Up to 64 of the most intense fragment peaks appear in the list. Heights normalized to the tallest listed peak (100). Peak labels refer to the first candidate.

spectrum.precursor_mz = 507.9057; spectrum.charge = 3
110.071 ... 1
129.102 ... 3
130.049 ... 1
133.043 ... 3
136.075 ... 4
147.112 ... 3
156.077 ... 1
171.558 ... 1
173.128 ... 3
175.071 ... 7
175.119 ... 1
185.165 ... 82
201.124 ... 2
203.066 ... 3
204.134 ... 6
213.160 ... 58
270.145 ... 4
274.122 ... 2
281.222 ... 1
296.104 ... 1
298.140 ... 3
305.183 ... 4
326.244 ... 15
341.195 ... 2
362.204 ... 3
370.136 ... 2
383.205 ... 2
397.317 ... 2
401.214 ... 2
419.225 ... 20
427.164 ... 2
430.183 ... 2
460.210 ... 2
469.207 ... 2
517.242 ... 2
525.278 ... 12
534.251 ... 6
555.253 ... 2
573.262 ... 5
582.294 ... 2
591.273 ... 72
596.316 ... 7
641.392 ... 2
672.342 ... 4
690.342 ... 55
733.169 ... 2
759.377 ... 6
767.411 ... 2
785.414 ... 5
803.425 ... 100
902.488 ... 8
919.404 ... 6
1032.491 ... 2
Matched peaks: y(1) = 147.112, y(2) = 204.134, y(3) = 341.195, y(5) = 525.278, y(6) = 596.316, y(7) = 759.377, y(8) = 919.404, y(8)++ = 460.210, y(9) = 1032.491, b(2) = 203.066, y(1)-H2O = 129.102, b(3)-H2O = 298.140, a(2) = 175.071, imm. H = 110.071, imm. C(cam) = 133.043, imm. Y = 136.075
Best match: DSISSLC[Carbamidomethyl]YAPSHGK
Probability correct: 90%
Chemical formula: C64H100N18O23S; Monoisotopic mass: 1520.6929 Da; Precursor error: +1.5 ppm; Explained intensity: 13%; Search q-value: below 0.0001; Protein's organism: Toxoplasma gondii; Observed mass: 1520.695 Da; Order not fixed by the main ion series: D1-S2, I3-S5, P10-S11

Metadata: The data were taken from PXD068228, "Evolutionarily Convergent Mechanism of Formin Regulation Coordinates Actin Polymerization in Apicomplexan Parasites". Sample origin: Toxoplasma gondii ME49. Sample conditions: strain: ME49; extract: in-gel tryptic digest. Protein digestion was performed with trypsin. The experiment used Orbitrap Eclipse as its mass spectrometer.